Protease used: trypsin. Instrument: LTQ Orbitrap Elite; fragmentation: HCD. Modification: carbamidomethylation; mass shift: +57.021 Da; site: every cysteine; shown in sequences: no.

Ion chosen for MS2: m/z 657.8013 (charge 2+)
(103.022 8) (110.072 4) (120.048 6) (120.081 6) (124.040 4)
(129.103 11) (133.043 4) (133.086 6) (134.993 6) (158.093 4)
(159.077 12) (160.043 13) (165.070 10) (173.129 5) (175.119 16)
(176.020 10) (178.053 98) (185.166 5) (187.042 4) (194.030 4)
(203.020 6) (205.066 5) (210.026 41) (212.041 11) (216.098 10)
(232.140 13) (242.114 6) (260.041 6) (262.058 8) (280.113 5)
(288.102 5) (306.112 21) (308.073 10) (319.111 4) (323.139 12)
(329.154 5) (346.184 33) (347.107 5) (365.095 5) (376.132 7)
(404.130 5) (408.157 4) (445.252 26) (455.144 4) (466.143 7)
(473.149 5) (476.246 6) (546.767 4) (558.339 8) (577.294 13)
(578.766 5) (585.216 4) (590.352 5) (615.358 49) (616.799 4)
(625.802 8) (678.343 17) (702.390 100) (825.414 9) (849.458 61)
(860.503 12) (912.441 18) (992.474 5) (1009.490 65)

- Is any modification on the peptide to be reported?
  Yes. Mods: oxidation on M3.

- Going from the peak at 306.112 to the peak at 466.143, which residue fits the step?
  Taking the difference yields 160.031, in agreement with cysteine (C) with carbamidomethylation, residue mass 160.031.

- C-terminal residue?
  Arginine (R)

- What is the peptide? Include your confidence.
  TGM[+15.9949]CFSGLVNGR
Match confidence: 99%
Runners-up: none close

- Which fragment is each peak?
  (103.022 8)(unassigned) (110.072 4)(unassigned) (120.048 6)(unassigned) (120.081 6)(F immonium) (124.040 4)(unassigned)
(129.103 11)(unassigned) (133.043 4)(C(cam) immonium) (133.086 6)(unassigned) (134.993 6)(unassigned) (158.093 4)(y1-NH3)
(159.077 12)(b2) (160.043 13)(unassigned) (165.070 10)(unassigned) (173.129 5)(unassigned) (175.119 16)(y1)
(176.020 10)(unassigned) (178.053 98)(unassigned) (185.166 5)(unassigned) (187.042 4)(unassigned) (194.030 4)(unassigned)
(203.020 6)(unassigned) (205.066 5)(internal-GM[+15.9949]) (210.026 41)(unassigned) (212.041 11)(unassigned) (216.098 10)(unassigned)
(232.140 13)(y2) (242.114 6)(b3-CH4SO) (260.041 6)(unassigned) (262.058 8)(unassigned) (280.113 5)(unassigned)
(288.102 5)(b3-H2O) (306.112 21)(b3) (308.073 10)(internal-M[+15.9949]C) (319.111 4)(unassigned) (323.139 12)(unassigned)
(329.154 5)(y3-NH3) (346.184 33)(y3) (347.107 5)(unassigned) (365.095 5)(internal-GM[+15.9949]C) (376.132 7)(unassigned)
(404.130 5)(unassigned) (408.157 4)(unassigned) (445.252 26)(y4) (455.144 4)(internal-M[+15.9949]CF) (466.143 7)(b4)
(473.149 5)(unassigned) (476.246 6)(unassigned) (546.767 4)(y10-CH4SO²⁺) (558.339 8)(y5) (577.294 13)(unassigned)
(578.766 5)(y10²⁺) (585.216 4)(unassigned) (590.352 5)(unassigned) (615.358 49)(y6) (616.799 4)(unassigned)
(625.802 8)(parent-CH4SO²⁺) (678.343 17)(unassigned) (702.390 100)(y7) (825.414 9)(unassigned) (849.458 61)(y8)
(860.503 12)(unassigned) (912.441 18)(unassigned) (992.474 5)(unassigned) (1009.490 65)(y9)

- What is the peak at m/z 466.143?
  m/z 466.143 is b4: the first 4 residues (TGMC), charge 1+.